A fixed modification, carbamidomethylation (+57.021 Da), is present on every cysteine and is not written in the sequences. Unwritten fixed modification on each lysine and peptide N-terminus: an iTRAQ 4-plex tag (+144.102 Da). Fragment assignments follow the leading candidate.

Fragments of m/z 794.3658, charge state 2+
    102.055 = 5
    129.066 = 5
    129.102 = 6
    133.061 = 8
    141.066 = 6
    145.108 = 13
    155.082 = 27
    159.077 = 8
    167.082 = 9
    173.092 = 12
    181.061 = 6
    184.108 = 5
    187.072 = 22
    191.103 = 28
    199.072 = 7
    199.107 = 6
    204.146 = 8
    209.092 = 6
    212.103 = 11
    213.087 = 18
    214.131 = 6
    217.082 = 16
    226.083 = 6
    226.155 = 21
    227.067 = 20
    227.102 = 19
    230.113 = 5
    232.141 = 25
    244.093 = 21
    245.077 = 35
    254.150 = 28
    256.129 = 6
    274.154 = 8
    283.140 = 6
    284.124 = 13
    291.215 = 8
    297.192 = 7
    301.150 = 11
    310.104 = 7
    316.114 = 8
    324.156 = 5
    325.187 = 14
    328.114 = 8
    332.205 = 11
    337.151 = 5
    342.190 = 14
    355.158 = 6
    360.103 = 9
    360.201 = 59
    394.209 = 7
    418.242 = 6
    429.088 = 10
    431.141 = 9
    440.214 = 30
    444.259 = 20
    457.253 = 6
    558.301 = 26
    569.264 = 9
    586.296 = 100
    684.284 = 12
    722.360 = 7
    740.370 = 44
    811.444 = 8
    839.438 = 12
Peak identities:
ion	m/z
y(2)	191.103
b(1)	232.141
b(2)	360.201
b(3)	457.253
b(4)	586.296
b(6)	740.370
b(7)	839.438
y(2)-H2O	173.092
y(3)-H2O	301.150
b(2)-H2O	342.190
b(4)-NH3	569.264
b(6)-H2O	722.360
a(1)	204.146
a(2)	332.205
a(4)	558.301
a(7)	811.444
int PGV	254.150
int EPG	284.124
int ADE	316.114
int PEP	324.156
int PGVA	325.187
int DED	360.103
int ADED	431.141
int PGVAD	440.214
imm. E	102.055
whole tag	145.108
Match: SQPEPGVADEDQTA, probability 99%
Modifications: only the fixed ones
Error: -0.7 ppm
Explained intensity: 55%
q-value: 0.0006
Protein: Ribonuclease P protein subunit p25 (RPP25, Q9BUL9)
Residues: 186-199
Measured neutral mass: 1586.717 Da
Stretches of unproven order: P5-G6, A8-Q12, T13-A14

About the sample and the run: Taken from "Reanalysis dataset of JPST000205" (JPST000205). Organism(s): Homo sapiens. iTRAQ 4-plex labelled peptides from HCT116 clones, SCX fractionation, reversed-phase LC-MS/MS on LTQ Orbitrap Velos with HCD (and CID) fragmentation. Recorded for this sample: strain: HCT116; material: cells; health: colorectal cancer; itraq mix: metastatic clone (116, 117) vs non-metastatic parent clone (114, 115). Proteins were cut into peptides with trypsin. The peptides were measured on LTQ Orbitrap Velos.